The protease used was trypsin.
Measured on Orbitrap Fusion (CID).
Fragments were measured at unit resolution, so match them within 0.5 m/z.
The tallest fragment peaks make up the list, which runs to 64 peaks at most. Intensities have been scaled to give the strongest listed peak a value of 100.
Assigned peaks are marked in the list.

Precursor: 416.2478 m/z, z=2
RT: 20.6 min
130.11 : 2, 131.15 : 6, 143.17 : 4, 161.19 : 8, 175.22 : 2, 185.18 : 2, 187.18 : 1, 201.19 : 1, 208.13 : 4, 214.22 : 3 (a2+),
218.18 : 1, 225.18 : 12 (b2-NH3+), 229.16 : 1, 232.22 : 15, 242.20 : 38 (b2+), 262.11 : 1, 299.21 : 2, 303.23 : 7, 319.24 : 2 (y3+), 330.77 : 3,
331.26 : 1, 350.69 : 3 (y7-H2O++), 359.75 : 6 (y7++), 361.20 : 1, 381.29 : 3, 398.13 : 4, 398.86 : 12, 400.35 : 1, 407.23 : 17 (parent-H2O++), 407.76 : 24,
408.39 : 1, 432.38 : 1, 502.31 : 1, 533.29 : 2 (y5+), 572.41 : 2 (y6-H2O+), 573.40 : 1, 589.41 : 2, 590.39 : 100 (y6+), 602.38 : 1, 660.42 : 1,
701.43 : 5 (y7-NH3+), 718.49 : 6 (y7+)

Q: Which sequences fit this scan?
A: LQGTLTAK, secure

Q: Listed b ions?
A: b2.